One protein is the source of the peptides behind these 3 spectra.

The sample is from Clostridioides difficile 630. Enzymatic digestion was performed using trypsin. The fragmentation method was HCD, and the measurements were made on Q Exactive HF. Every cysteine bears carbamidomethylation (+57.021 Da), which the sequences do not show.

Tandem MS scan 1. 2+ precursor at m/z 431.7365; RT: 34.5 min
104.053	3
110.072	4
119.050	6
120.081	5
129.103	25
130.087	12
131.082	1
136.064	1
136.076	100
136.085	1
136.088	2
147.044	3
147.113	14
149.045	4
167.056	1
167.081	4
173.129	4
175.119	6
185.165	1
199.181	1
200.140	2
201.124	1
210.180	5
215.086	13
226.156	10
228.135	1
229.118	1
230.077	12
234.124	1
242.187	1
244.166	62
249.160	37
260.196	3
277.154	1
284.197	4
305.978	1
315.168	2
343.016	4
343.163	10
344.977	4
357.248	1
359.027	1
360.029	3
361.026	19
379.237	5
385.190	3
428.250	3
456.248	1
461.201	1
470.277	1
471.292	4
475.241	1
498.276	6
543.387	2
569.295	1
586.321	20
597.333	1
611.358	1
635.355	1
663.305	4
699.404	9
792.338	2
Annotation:
mz,ion
147.113,y1 +K
244.166,y2 +P
357.248,y3 +I
471.292,y4 +N
586.321,y5 +D
699.404,y6 +I
277.154,b2 +YI
129.103,y1-H2O
130.087,y1-NH3
226.156,y2-H2O
569.295,y5-NH3
249.160,a2
200.140,NI-CO internal
201.124,ID-CO internal
228.135,NI internal
229.118,ID internal
230.077,DN internal
343.163,IDN internal
456.248,IDNI internal
136.076,Imm-Y
Proposed sequence: YIDNIPK
Match confidence: 0.99
Also possible: -

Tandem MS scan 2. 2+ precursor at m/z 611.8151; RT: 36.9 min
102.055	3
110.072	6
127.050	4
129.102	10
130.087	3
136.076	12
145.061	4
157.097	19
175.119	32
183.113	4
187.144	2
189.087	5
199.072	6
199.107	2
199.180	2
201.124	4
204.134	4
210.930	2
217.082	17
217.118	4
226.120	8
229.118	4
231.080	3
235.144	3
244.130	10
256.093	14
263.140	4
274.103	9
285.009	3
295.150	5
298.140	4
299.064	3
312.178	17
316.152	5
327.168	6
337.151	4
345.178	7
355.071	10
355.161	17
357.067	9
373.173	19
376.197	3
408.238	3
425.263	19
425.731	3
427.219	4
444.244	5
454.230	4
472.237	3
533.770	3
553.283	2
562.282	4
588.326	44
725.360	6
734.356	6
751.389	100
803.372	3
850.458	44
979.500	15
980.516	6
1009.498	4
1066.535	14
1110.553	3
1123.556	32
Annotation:
mz,ion
175.119,y1 +R
312.178,y2 +H
425.263,y3 +L
588.326,y4 +Y
751.389,y5 +Y
376.197,y5 2+
850.458,y6 +V
425.731,y6 2+
979.500,y7 +E
1066.535,y8 +S
533.770,y8 2+
1123.556,y9 +G
562.282,y9 2+
157.097,b2 +VG
244.130,b3 +S
373.173,b4 +E
472.237,b5 +V
295.150,y2-NH3
408.238,y3-NH3
734.356,y5-NH3
226.120,b3-H2O
355.161,b4-H2O
454.230,b5-H2O
129.102,a2
345.178,a4
444.244,a5
127.050,GS-H2O internal
145.061,GS internal
189.087,SE-CO internal
199.072,SE-H2O internal
201.124,EV-CO internal
217.082,SE internal
229.118,EV internal
235.144,VY-CO internal
256.093,GSE-H2O internal
263.140,VY internal
274.103,GSE internal
298.140,SEV-H2O internal
316.152,SEV internal
102.055,Imm-E
110.072,Imm-H
136.076,Imm-Y
Proposed sequence: VGSEVYYLHR
Match confidence: 0.99
Also possible: -

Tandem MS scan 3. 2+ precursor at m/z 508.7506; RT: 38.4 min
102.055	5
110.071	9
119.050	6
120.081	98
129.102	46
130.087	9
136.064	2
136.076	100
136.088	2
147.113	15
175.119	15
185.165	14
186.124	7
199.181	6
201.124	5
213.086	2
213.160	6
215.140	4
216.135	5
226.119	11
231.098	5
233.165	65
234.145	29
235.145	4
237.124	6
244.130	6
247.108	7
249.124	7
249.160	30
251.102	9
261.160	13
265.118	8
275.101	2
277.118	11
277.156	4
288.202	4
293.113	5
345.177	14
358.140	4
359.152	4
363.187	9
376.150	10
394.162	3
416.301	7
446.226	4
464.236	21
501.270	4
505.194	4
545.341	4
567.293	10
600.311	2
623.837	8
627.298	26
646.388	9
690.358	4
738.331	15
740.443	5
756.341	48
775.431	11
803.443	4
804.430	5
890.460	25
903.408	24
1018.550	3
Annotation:
mz,ion
147.113,y1 +K
234.145,y2 +S
363.187,y3 +E
464.236,y4 +T
627.298,y5 +Y
756.341,y6 +E
903.408,y7 +F
261.160,b2 +LF
129.102,y1-H2O
130.087,y1-NH3
216.135,y2-H2O
345.177,y3-H2O
446.226,y4-H2O
738.331,y6-H2O
233.165,a2
213.086,TE-H2O internal
231.098,TE internal
237.124,YT-CO internal
247.108,YT-H2O internal
249.124,FE-CO internal
265.118,YT internal
275.101,EY-H2O internal
277.118,FE internal
293.113,EY internal
376.150,EYT-H2O internal
394.162,EYT internal
102.055,Imm-E
120.081,Imm-F
136.076,Imm-Y
Proposed sequence: LFEYTESK
Match confidence: 0.99
Also possible: -

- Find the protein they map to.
  Transcriptional regulator, GntR family (treR, Q184S8).

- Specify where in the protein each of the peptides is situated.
  VGSEVYYLHR (122-131), YIDNIPK (134-140), LFEYTESK (218-225).

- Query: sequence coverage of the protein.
  Of the 240 residues in the protein, the peptides cover 25, or 10%.